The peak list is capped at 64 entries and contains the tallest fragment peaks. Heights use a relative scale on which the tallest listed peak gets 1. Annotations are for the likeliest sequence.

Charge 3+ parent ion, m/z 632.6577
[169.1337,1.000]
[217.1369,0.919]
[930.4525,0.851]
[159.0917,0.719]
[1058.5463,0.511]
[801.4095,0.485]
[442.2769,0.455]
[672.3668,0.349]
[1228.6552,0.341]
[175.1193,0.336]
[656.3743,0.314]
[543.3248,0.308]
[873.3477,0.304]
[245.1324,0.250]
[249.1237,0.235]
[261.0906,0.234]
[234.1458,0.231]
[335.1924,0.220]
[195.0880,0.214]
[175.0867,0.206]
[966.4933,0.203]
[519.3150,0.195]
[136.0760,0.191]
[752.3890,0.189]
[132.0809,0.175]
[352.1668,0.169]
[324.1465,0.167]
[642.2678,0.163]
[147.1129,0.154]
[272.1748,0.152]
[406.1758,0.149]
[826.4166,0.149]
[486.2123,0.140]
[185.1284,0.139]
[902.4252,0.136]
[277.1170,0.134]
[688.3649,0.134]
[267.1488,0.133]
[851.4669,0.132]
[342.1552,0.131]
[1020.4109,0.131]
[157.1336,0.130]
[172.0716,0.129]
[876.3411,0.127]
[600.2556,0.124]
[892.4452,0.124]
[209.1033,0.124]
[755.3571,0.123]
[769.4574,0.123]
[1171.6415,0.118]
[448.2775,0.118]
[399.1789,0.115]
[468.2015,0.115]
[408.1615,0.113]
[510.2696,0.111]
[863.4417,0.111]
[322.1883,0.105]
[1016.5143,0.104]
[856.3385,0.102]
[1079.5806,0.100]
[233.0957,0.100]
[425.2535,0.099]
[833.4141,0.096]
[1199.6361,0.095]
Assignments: 175.1193 -> y1, 442.2769 -> y4, 543.3248 -> y5, 672.3668 -> y6, 801.4095 -> y7, 930.4525 -> y8, 1058.5463 -> y9, 1171.6415 -> y10, 1228.6552 -> y11, 688.3649 -> y12^2, 826.4166 -> y14^2, 245.1324 -> b2, 425.2535 -> y4-17, 217.1369 -> a2, 352.1668 -> int(FFG), 408.1615 -> int(MEF)
Match: IMEFFGLKEEETPAVR - very high
Modified residues: none
Error: +0.7 ppm
Bonds covered: 11 of 15
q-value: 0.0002
Source protein: Protein disulfide-isomerase (RRG08_033100, A0AAE1BBT3)
Protein positions: 297-312
Protein's organism: Elysia crispata
Measured neutral mass: 1894.951 Da
Residues the ladder does not order: I1-M2, E3-F4, P13-V15

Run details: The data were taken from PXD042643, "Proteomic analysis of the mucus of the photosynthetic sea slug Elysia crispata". Sample organism: Elysia crispata. Mucus extracted in Tris/urea/SDS buffer, reduced, alkylated, acetone-precipitated; SDS-PAGE, in-gel trypsin digestion; nanoLC (EASY-Spray C18, 120 min gradient) on Q Exactive Orbitrap MS/MS. Recorded for this sample: material: mucus; time: adult. Peptides were produced with trypsin as the protease. The spectra come from Q Exactive, and fragmentation was by HCD.